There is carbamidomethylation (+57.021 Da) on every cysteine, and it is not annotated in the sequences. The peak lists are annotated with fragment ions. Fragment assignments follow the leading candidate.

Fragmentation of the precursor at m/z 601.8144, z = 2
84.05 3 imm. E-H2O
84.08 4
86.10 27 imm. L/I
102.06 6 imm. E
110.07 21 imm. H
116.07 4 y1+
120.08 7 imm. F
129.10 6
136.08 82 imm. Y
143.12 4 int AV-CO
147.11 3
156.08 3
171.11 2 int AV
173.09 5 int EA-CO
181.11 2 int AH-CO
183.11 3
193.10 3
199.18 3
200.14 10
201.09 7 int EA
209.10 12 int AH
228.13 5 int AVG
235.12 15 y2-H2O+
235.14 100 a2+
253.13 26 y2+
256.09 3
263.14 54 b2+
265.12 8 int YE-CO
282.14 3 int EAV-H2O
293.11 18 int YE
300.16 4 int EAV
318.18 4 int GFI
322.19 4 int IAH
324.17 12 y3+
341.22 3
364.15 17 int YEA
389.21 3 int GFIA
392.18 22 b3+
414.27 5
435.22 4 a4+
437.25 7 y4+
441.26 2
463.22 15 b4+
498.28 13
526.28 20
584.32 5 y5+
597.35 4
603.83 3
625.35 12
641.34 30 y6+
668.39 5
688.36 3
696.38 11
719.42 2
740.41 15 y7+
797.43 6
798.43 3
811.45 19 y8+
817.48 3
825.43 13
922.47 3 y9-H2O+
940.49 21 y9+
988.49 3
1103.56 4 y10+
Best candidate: VYEAVGFIAHP
Confidence: 99%
Chemical formula: C58H83N13O15 | Mass error: +0.9 ppm | Explained intensity: 80% | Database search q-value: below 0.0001 | Protein match: Tryptophan--tRNA ligase (trpS, Q7NA61) | Residues: 335-345 | Neutral mass: 1201.614 Da | Stretches of unproven order: none

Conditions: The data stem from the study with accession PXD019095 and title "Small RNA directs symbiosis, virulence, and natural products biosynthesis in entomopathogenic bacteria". The sample analysed here came from Photorhabdus laumondii. The digestion used trypsin. MS used: Q Exactive.